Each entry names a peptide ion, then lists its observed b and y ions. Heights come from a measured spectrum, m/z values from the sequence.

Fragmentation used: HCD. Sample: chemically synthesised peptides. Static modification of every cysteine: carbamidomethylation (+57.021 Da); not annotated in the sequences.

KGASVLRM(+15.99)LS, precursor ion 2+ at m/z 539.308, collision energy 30
* (106.05 51) "y1"
* (186.12 153) "b2"
* (257.16 133) "b3"
* (344.19 41) "b4"
* (356.73 41) "b7²⁺"
* (366.17 31) "y3"
* (430.24 184) "b8²⁺"
* (443.26 112) "b5"
* (486.79 684) "b9²⁺"
* (522.27 194) "y4"
* (556.35 71) "b6"
* (635.35 245) "y5"
* (712.45 61) "b7"
* (734.42 153) "y6"
* (821.45 245) "y7"
* (892.49 296) "y8"
* (949.51 1000) "y9"

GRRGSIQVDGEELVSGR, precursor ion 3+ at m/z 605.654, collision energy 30
* (175.12 40) "y1"
* (185.62 10) "b3²⁺"
* (214.13 10) "b2"
* (232.14 20) "y2"
* (257.65 20) "b5²⁺"
* (314.19 30) "b6²⁺"
* (319.17 60) "y3"
* (378.22 70) "b7²⁺"
* (418.24 70) "y4"
* (427.75 40) "b8²⁺"
* (485.26 1000) "b9²⁺"
* (513.78 20) "b10²⁺"
* (514.28 10) "b5"
* (531.32 90) "y5"
* (578.30 80) "b11²⁺"
* (642.82 130) "b12²⁺"
* (660.37 80) "y6"
* (699.36 70) "b13²⁺"
* (748.89 60) "b14²⁺"
* (789.41 10) "y7"
* (801.42 10) "y15²⁺"
* (820.92 30) "b16²⁺"
* (846.43 310) "y8"
* (961.46 70) "y9"
* (1060.53 30) "y10"

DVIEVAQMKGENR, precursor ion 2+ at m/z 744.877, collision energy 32
* (175.12 60) "y1"
* (215.10 500) "b2"
* (289.16 200) "y2"
* (328.19 360) "b3"
* (418.20 30) "y3"
* (431.71 20) "y7²⁺"
* (457.23 490) "b4"
* (467.23 120) "y8²⁺"
* (475.23 300) "y4"
* (516.77 220) "y9²⁺"
* (556.30 140) "b5"
* (581.29 260) "y10²⁺"
* (603.32 260) "y5"
* (627.33 80) "b6"
* (637.83 400) "y11²⁺"
* (687.36 50) "y12²⁺"
* (734.36 320) "y6"
* (755.39 30) "b7"
* (862.42 410) "y7"
* (886.43 20) "b8"
* (933.46 1000) "y8"
* (1032.53 480) "y9"
* (1161.57 500) "y10"
* (1200.59 30) "b11"
* (1274.65 130) "y11"

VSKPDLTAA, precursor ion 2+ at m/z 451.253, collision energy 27
* (161.09 933) "y2"
* (187.11 333) "b2"
* (262.14 133) "y3"
* (371.21 200) "b7²⁺"
* (406.73 200) "b8²⁺"
* (527.28 133) "b5"
* (587.30 267) "y6"
* (640.37 333) "b6"
* (715.40 467) "y7"
* (741.41 1000) "b7"
* (802.43 933) "y8"
* (812.45 333) "b8"

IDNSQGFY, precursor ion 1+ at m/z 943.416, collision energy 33
* (182.08 450) "y1"
* (229.12 840) "b2"
* (329.15 470) "y2"
* (343.16 800) "b3"
* (386.17 80) "y3"
* (430.19 1000) "b4"
* (514.23 280) "y4"
* (558.25 180) "b5"
* (601.26 80) "y5"
* (615.27 230) "b6"
* (762.34 70) "b7"

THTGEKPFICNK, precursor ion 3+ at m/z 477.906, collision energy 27
* (147.11 110) "y1"
* (239.11 620) "b2"
* (261.16 50) "y2"
* (340.16 80) "b3"
* (376.19 20) "b7²⁺"
* (389.70 510) "y6²⁺"
* (421.19 100) "y3"
* (449.72 40) "b8²⁺"
* (453.75 40) "y7²⁺"
* (506.27 20) "b9²⁺"
* (518.27 30) "y8²⁺"
* (526.23 130) "b5"
* (534.27 130) "y4"
* (546.78 170) "y9²⁺"
* (597.30 1000) "y10²⁺"
* (643.30 60) "b11²⁺"
* (654.32 80) "b6"
* (665.83 30) "y11²⁺"
* (681.34 150) "y5"
* (778.39 400) "y6"
* (906.49 20) "y7"

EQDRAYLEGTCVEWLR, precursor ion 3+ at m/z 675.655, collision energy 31
* (175.12 320) "y1"
* (258.11 30) "b2"
* (288.20 180) "y2"
* (300.64 10) "b5²⁺"
* (382.17 60) "b6²⁺"
* (431.72 140) "y6²⁺"
* (438.71 60) "b7²⁺"
* (474.28 490) "y3"
* (482.24 30) "y7²⁺"
* (503.24 50) "b8²⁺"
* (529.24 50) "b4"
* (531.75 40) "b9²⁺"
* (582.27 320) "b10²⁺"
* (600.27 120) "b5"
* (603.32 1000) "y4"
* (702.39 700) "y5"
* (763.34 420) "b6"
* (862.42 580) "y6"
* (876.42 350) "b7"
* (884.43 70) "y14²⁺"
* (963.47 120) "y7"
* (1005.46 250) "b8"
* (1020.49 390) "y8"
* (1062.49 120) "b9"
* (1149.54 150) "y9"
* (1163.53 80) "b10"
* (1262.62 20) "y10"
* (1323.56 20) "b11"

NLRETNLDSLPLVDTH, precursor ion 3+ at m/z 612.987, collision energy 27
* (156.08 40) "y1"
* (228.13 30) "b2"
* (257.12 70) "y2"
* (341.18 570) "y6²⁺"
* (364.69 40) "b6²⁺"
* (372.15 60) "y3"
* (397.72 20) "y7²⁺"
* (421.23 60) "b7²⁺"
* (471.22 90) "y4"
* (478.74 140) "b8²⁺"
* (522.26 190) "b9²⁺"
* (578.80 20) "b10²⁺"
* (584.30 80) "y5"
* (614.33 30) "b5"
* (681.36 1000) "y6"
* (728.37 140) "b6"
* (794.44 40) "y7"
* (805.41 20) "y14²⁺"
* (841.45 60) "b7"
* (881.47 80) "y8"
* (956.48 80) "b8"
* (996.50 60) "y9"
* (1043.51 220) "b9"
* (1156.60 210) "b10"

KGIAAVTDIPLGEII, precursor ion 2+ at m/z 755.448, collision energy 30
* (132.10 30) "y1"
* (245.19 310) "y2"
* (299.21 20) "b3"
* (378.72 10) "b8²⁺"
* (431.25 10) "y4"
* (435.26 60) "b9²⁺"
* (441.28 50) "b5"
* (483.78 220) "b10²⁺"
* (540.35 170) "b6"
* (568.84 120) "b12²⁺"
* (633.36 90) "b13²⁺"
* (641.40 270) "b7"
* (754.47 20) "y7"
* (756.43 150) "b8"
* (869.51 1000) "b9"
* (966.56 20) "b10"
* (1079.65 140) "b11"
* (1136.67 100) "b12"
* (1265.71 530) "b13"
* (1378.79 20) "b14"

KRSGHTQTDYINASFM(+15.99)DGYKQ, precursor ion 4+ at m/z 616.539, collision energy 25
* (147.08 660) "y1"
* (275.17 280) "y2"
* (334.19 30) "b6²⁺"
* (379.16 170) "y6²⁺"
* (392.19 30) "b10³⁺"
* (398.21 20) "b7²⁺"
* (429.89 20) "b11³⁺"
* (438.23 40) "y3"
* (452.70 350) "y7²⁺"
* (467.90 380) "b12³⁺"
* (491.58 250) "b13³⁺"
* (495.26 190) "y4"
* (496.21 150) "y8²⁺"
* (506.25 210) "b9²⁺"
* (520.59 140) "b14³⁺"
* (531.73 70) "y9²⁺"
* (587.78 970) "b10²⁺"
* (610.28 550) "y5"
* (618.62 70) "b16³⁺"
* (644.33 940) "b11²⁺"
* (656.97 70) "b17³⁺"
* (675.97 60) "b18³⁺"
* (701.35 1000) "b12²⁺"
* (736.87 750) "b13²⁺"
* (757.32 550) "y6"
* (780.38 650) "b14²⁺"
* (853.92 240) "b15²⁺"
* (904.39 350) "y7"
* (927.43 40) "b16²⁺"
* (991.42 270) "y8"
* (1013.46 110) "b18²⁺"
* (1062.46 70) "y9"
* (1094.99 200) "b19²⁺"
* (1176.50 40) "y10"

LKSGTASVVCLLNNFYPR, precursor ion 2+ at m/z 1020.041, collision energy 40
* (175.12 290) "y1"
* (242.19 320) "b2"
* (272.17 610) "y2"
* (329.22 200) "b3"
* (435.24 290) "y3"
* (558.32 50) "b6"
* (582.30 250) "y4"
* (645.36 60) "b7"
* (696.35 210) "y5"
* (810.39 340) "y6"
* (923.47 360) "y7"
* (1036.56 380) "y8"
* (1196.59 890) "y9"
* (1295.66 1000) "y10"
* (1394.72 360) "y11"
* (1481.76 560) "y12"
* (1552.79 290) "y13"
* (1653.84 120) "y14"
* (1710.86 150) "y15"
* (1797.90 350) "y16"